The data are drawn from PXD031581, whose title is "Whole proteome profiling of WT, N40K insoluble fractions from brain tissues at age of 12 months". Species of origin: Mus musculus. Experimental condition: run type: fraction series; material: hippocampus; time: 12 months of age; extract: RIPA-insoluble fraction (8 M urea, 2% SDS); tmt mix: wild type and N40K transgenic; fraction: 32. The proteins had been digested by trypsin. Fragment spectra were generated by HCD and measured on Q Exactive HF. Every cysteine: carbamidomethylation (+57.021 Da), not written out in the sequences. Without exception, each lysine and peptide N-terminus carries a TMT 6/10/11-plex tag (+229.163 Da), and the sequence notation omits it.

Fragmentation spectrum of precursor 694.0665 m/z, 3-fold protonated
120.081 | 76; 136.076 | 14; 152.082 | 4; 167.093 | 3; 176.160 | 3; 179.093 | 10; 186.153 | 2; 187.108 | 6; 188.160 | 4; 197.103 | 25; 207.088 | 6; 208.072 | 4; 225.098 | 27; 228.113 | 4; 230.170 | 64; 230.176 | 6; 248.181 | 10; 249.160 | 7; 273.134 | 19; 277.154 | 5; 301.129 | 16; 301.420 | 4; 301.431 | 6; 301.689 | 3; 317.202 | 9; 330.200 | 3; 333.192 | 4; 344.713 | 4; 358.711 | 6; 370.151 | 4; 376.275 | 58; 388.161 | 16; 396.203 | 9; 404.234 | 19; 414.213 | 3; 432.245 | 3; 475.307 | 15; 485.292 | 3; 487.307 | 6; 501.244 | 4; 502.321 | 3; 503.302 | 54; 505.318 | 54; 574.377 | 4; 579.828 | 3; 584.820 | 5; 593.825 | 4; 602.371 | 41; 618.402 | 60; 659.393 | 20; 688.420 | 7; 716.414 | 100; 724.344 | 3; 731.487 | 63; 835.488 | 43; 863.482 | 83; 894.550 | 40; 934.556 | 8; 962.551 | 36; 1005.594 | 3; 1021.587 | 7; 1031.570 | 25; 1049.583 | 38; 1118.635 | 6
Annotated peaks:
mz,ion
120.081,F immonium
136.076,Y immonium
187.108,int SV
197.103,int SH-CO
207.088,int SH-H2O
225.098,int SH
230.170,whole tag
249.160,int YL-CO
273.134,int HY-CO
277.154,int YL
301.129,int HY
317.202,b1
370.151,int SHY-H2O
376.275,y1
388.161,int SHY
404.234,b2
414.213,int HYL
475.307,a3
485.292,b3-H2O
487.307,y2-H2O
501.244,int SHYL
503.302,b3
505.318,y2
574.377,a4
584.820,b10-H2O^2
593.825,b10^2
602.371,b4
618.402,y3
659.393,b5
688.420,a6
716.414,b6
731.487,y4
835.488,a7
863.482,b7
894.550,y5
934.556,a8
962.551,b8
1021.587,a9
1031.570,b9-H2O
1049.583,b9
1118.635,y7
Best candidate: SSVVGGFVSHYLLEK
Certainty: very high, 99%
Monoisotopic mass: 2079.1770 Da
Precursor error: +0.3 ppm
Cleavages seen: 14 of 14
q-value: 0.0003
Precursor neutral mass: 2079.178 Da
Order not fixed by the main ion series: none